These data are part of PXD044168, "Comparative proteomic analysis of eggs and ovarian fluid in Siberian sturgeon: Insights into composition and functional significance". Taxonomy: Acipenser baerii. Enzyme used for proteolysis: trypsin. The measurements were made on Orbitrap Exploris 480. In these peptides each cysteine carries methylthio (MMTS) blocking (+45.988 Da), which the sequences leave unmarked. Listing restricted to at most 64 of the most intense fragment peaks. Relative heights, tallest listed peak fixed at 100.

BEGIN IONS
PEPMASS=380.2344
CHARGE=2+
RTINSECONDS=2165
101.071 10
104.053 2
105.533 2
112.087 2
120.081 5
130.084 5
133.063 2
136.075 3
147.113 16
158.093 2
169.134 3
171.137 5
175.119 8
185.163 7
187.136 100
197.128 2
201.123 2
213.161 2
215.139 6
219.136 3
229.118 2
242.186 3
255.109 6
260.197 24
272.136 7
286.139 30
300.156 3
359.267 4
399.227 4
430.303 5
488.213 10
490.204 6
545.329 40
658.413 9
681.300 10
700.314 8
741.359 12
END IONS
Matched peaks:
130.084: y1-NH3
147.113: y1
197.128: b2-H2O
215.139: b2
242.186: y2-H2O
260.197: y2
286.139: internal-DAV
300.156: internal-IDA
359.267: y3
399.227: internal-IDAV
430.303: y4
545.329: y5
658.413: y6
Match: TIDAVIK
Reliability: very high
PTMs: none
Monoisotopic mass: 758.4538 Da
Share of listed intensity explained: 41%
Neutral mass: 758.454 Da